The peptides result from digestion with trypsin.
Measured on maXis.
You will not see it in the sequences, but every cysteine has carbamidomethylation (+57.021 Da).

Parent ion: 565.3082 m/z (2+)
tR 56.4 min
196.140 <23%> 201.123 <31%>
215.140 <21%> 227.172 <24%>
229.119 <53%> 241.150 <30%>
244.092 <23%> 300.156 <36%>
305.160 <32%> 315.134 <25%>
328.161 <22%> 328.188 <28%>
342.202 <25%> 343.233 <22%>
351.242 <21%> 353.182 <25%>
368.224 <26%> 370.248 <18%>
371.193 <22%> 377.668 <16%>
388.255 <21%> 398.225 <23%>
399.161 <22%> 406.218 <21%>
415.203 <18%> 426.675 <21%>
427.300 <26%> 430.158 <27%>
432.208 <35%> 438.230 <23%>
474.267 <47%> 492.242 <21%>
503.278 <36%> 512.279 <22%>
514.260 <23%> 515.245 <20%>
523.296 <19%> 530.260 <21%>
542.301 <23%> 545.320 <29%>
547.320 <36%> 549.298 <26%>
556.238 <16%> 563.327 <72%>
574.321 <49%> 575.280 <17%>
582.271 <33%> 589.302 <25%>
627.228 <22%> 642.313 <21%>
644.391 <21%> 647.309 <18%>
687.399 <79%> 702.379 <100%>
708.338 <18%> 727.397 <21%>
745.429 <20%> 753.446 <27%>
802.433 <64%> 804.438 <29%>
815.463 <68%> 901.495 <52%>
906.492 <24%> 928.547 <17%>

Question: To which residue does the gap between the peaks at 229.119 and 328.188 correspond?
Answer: Taking the difference yields 99.069, in agreement with valine (V), residue mass 99.068.

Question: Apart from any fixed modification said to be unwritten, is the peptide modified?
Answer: No, none.

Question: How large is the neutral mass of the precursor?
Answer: From (m/z − 1.00728) × 2 we get 1128.602 Da.

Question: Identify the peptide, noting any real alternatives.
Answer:
1. DIVDLADQLK (99%)

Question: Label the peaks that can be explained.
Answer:
* 388.255 = y3
* 503.278 = y4
* 574.321 = y5
* 687.399 = y6
* 802.433 = y7
* 901.495 = y8
* 229.119 = b2
* 328.188 = b3
* 370.248 = y3-H2O
* 201.123 = a2
* 300.156 = DLA internal